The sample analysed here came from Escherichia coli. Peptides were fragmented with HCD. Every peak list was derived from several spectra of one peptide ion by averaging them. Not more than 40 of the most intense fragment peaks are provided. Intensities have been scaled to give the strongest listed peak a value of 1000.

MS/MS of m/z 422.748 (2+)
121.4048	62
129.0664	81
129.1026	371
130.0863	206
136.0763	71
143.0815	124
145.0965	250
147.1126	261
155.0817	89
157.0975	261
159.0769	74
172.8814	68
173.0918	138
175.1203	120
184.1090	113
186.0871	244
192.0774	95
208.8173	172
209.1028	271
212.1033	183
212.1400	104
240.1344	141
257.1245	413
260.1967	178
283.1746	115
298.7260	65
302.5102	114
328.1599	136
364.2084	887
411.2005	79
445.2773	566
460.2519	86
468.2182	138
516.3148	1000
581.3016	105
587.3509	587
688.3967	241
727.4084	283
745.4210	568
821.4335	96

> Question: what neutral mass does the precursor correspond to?
Result 843.481 Da; calc: (m/z − 1.00728) × 2.

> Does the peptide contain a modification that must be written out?
Modifications to report: none.

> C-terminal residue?
The residue is lysine (K).

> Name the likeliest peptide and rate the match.
1. VGTAAGQIK (almost certain)

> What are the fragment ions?
  129.07 int. AG
  129.10 a2
  130.09 y1-NH3
  143.08 int. AA
  145.10 int. TA-CO
  147.11 y1
  155.08 int. TA-H2O
  157.10 b2
  159.08 int. GT
  173.09 int. TA
  186.09 int. GQ
  240.13 b3-H2O
  257.12 int. AGQ
  260.20 y2
  328.16 int. AAGQ
  364.21 y8-H2O^2
  445.28 y4
  516.31 y5
  587.35 y6
  688.40 y7
  727.41 y8-H2O
  745.42 y8

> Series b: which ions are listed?
b2.

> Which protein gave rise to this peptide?
Enolase (eno, P0A6P9), residues 385 to 393.

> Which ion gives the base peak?
The annotation at m/z 516.3148 is y5, which stands for the last 5 residues (AGQIK), charge 1+.